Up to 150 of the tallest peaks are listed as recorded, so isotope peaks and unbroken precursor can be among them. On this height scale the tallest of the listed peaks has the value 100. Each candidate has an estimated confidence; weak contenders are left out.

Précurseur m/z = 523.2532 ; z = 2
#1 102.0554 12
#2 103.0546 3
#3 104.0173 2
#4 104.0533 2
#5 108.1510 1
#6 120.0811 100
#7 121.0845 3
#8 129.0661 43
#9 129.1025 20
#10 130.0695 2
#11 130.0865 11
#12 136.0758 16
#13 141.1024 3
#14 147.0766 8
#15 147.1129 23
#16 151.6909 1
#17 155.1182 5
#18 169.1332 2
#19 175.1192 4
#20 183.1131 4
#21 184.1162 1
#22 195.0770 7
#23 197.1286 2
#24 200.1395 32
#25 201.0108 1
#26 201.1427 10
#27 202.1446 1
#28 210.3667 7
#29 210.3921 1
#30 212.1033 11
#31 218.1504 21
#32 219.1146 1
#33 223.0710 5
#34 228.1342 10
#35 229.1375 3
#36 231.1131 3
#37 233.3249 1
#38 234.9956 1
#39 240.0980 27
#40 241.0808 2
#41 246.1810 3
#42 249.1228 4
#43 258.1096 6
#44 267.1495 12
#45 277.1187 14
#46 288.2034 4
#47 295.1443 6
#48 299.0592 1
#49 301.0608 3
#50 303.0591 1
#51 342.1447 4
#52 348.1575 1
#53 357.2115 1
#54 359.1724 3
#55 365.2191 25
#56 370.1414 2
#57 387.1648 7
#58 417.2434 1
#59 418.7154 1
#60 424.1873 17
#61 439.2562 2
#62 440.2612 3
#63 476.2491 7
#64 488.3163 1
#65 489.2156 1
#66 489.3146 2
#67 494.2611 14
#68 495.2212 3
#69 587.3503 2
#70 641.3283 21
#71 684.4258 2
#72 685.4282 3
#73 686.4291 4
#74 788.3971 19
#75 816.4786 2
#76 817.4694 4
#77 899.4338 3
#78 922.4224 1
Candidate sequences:
* EQFFEFAK, probability 99%
Mods: none; Elemental formula: C51H68N10O14; Explained intensity: 68%; Backbone bonds with an ion: 6 of 7; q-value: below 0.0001; Protein's organism: Bacillus subtilis; Precursor neutral mass: 1044.492 Da; Order not shown by the fragments: E1-Q2
Identified fragments: y1 +K at 147.11; y2 +A at 218.15; y3 +F at 365.22; y4 +E at 494.26; y5 +F at 641.33; y6 +F at 788.40; b2 +EQ at 258.11; y1-H2O at 129.10; y1-NH3 at 130.09; y2-H2O at 200.14; y4-H2O at 476.25; y7-NH3 at 899.43; b2-H2O at 240.10; b2-NH3 at 241.08; b3-H2O at 387.16; a1 at 102.06; internal FA at 219.11; internal FE-CO at 249.12; internal FF-CO at 267.15; internal FE at 277.12; internal FF at 295.14; internal EFA at 348.16; internal FFE at 424.19; internal FEFA at 495.22; imm. F at 120.08; imm. F M+1 at 121.08; y2-H2O M+1 at 201.14; y2-H2O M+2 at 202.14

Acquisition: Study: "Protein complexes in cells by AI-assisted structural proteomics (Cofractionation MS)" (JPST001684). Sample organism: Bacillus subtilis subsp. subtilis str. 168. Sample conditions: strain: 168. The protease here was trypsin. The experiment used Q Exactive as its mass spectrometer.